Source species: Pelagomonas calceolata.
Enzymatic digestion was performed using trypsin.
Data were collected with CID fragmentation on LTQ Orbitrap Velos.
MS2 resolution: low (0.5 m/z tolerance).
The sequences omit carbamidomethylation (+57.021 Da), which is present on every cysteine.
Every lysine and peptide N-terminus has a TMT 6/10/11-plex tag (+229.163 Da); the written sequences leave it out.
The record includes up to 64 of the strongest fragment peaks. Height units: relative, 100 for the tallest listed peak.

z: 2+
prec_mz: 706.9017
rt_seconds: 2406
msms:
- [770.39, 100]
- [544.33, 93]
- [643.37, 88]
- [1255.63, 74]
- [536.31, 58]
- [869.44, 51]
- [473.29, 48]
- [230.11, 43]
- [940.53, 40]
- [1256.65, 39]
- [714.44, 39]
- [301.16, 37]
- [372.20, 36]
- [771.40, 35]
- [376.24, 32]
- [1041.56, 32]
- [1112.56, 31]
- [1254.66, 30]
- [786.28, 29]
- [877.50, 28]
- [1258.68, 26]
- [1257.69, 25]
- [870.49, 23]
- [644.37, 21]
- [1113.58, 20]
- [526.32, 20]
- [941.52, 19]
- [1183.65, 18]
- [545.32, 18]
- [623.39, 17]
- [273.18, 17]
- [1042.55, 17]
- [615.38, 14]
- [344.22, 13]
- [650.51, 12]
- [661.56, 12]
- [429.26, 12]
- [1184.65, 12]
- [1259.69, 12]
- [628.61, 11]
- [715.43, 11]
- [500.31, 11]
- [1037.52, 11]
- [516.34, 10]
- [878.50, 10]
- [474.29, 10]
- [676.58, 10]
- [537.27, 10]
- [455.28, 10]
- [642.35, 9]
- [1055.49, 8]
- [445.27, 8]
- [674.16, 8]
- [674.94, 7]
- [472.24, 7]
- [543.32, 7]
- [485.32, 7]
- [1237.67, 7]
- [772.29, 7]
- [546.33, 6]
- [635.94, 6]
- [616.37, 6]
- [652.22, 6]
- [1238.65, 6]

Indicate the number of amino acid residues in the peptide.
The peptide is 9 residues long.

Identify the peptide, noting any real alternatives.
AATAVAYCK [99%]

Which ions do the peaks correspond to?
* 273.18 = a1
* 301.16 = b1
* 344.22 = a2
* 372.20 = b2
* 376.24 = y1
* 445.27 = a3
* 455.28 = b3-H2O
* 473.29 = b3
* 474.29 = b3 isotope
* 516.34 = a4
* 526.32 = b4-H2O
* 536.31 = y2
* 537.27 = y2 isotope
* 544.33 = b4
* 545.32 = b4 isotope
* 615.38 = a5
* 643.37 = b5
* 644.37 = b5 isotope
* 714.44 = b6
* 715.43 = b6 isotope
* 770.39 = y4
* 771.40 = y4 isotope
* 869.44 = y5
* 870.49 = y5 isotope
* 877.50 = b7
* 878.50 = b7 isotope
* 940.53 = y6
* 941.52 = y6 isotope
* 1037.52 = b8
* 1041.56 = y7
* 1042.55 = y7 isotope
* 1112.56 = y8
* 1113.58 = y8 isotope